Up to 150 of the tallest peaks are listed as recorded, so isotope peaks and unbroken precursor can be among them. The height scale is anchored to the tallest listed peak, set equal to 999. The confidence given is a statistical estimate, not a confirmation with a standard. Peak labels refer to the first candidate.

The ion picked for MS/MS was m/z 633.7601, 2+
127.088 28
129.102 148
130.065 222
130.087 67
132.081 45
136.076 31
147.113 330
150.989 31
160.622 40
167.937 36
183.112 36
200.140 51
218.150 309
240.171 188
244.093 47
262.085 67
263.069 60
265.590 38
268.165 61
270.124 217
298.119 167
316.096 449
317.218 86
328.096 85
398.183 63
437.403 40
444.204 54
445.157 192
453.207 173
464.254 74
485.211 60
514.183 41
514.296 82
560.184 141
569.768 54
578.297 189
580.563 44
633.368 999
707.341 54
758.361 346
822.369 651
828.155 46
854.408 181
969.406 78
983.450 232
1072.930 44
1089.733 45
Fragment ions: 147.113 -> y(1) +K | 218.150 -> y(2) +A | 317.218 -> y(3) +V | 464.254 -> y(4) +M[+15.9949] | 578.297 -> y(5) +N | 707.341 -> y(6) +E | 822.369 -> y(7) +D | 969.406 -> y(8) +M[+15.9949] | 485.211 -> y(8) 2+ | 298.119 -> b(2) +[-17.0265]-QW | 445.157 -> b(3) +M[+15.9949] | 560.184 -> b(4) +D | 129.102 -> y(1)-H2O | 130.087 -> y(1)-NH3 | 200.140 -> y(2)-H2O | 514.296 -> y(5)-CH4SO | 453.207 -> y(8)-CH4SO 2+ | 270.124 -> a(2) | 244.093 -> int. EN | 262.085 -> int. NM[+15.9949] | 263.069 -> int. M[+15.9949]D
Match: [-17.0265]-QWM[+15.9949]DENM[+15.9949]VAK, near certain
Precursor error: -0.0 ppm; Protein: Eukaryotic translation initiation factor 4 gamma 3 isoform X1 (LOC113495640, A0A7E5VPR5); Position in protein: 1623-1632; Measured neutral mass: 1265.506 Da; Order not fixed by the main ion series: Q1-W2

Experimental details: The study's record names Spodoptera frugiperda and Trichoplusia ni. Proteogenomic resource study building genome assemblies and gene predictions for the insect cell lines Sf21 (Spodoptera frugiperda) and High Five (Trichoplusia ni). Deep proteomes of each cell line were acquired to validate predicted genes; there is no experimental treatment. The proteins underwent trypsin digestion. Processing: isotope clusters collapsed and converted to charge 1; other peaks left as measured.